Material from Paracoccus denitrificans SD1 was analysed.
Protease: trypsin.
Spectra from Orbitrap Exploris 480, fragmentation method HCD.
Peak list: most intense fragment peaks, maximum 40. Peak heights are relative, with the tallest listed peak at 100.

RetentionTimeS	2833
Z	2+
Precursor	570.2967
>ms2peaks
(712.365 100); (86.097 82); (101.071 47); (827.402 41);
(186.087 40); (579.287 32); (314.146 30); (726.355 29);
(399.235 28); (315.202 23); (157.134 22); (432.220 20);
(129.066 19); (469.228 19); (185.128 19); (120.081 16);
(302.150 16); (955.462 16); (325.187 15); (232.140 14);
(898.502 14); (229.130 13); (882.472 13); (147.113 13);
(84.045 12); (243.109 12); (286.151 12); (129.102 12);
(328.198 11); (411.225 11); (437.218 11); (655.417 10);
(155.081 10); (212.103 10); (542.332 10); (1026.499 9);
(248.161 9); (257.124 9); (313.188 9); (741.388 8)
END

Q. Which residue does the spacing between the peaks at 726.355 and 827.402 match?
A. The peaks are 101.047 apart, matching threonine (T) with residue mass 101.048.

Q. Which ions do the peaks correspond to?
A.
mz,ion
232.140,y2 +GR
432.220,y4 +AE
579.287,y5 +F
726.355,y6 +F
827.402,y7 +T
955.462,y8 +Q
1026.499,y9 +A
185.128,b2 +LA
313.188,b3 +Q
469.228,y8-H2O^2
157.134,a2
84.045,imm E-H2O
86.097,imm L/I
101.071,imm Q
120.081,imm F

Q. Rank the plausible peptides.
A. LAQTFFAEGR
Est. probability: 99%
Probable second peptide in the scan: AGGAGIPGFYTK (2+), giving b2 129.066, y1 147.113, b3 186.087, y2 248.161, b4 257.124, b5 314.146, y3 411.225, y6 712.365, y8 882.472